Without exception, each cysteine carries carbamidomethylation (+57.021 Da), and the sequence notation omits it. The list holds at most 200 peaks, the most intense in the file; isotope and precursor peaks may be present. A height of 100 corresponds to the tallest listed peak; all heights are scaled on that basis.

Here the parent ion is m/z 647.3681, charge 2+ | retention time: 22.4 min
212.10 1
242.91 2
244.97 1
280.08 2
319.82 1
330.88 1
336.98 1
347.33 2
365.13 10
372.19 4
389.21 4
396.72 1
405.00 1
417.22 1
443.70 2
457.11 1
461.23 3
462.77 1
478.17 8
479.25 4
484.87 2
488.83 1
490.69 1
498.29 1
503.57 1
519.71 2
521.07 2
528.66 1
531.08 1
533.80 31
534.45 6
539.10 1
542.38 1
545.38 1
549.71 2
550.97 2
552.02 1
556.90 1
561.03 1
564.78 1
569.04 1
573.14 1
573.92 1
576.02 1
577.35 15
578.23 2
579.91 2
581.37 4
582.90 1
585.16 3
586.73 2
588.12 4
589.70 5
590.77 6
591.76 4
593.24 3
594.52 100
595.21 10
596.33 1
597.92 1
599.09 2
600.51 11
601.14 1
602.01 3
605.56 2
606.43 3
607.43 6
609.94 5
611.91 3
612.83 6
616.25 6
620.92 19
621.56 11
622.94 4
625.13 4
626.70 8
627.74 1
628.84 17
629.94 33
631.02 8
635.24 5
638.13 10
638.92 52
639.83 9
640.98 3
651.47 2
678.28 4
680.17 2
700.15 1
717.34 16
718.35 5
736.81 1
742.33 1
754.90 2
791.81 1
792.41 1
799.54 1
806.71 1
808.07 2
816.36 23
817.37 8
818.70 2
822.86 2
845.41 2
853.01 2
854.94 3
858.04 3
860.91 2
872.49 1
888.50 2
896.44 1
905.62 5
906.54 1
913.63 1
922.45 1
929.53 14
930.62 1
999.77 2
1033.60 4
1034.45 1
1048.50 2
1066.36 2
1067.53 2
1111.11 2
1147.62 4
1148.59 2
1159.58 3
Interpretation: LNHLVTNIQNK (99%)
Modified residues: none | Molecular formula: C56H96N18O17 | Monoisotopic mass: 1292.7201 Da | Matched intensity: 28% | Backbone bonds with an ion: 9 of 10 | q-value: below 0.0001 | Residues whose order the peaks leave open: N7-I8
Fragment assignments: [(365.13, "b3"), (372.19, "y3-NH3"), (389.21, "y3"), (461.23, "b4-NH3"), (478.17, "b4"), (533.80, "y9^2"), (577.35, "b5"), (578.23, "b5 M+1"), (590.77, "y10^2"), (616.25, "y5"), (638.13, "precursor-H2O^2"), (678.28, "b6"), (717.34, "y6"), (718.35, "y6 M+1"), (816.36, "y7"), (817.37, "y7 M+1"), (888.50, "b8-NH3"), (929.53, "y8"), (930.62, "y8 M+1"), (1033.60, "b9"), (1034.45, "b9 M+1"), (1147.62, "b10"), (1148.59, "b10 M+1")]

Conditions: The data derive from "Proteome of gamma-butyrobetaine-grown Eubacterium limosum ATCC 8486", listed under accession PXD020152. Organism of origin: Eubacterium limosum. The sample: strain: ATCC 8486; genome: CP019962.1; material: cells; treatment: gamma-butyrobetaine as growth substrate; dose: 50 mM; medium: defined anaerobic low salt medium. Proteins were cut into peptides with trypsin. Note that the instrument was Orbitrap Fusion. Low-resolution MS/MS; allow 0.5 m/z on fragment masses.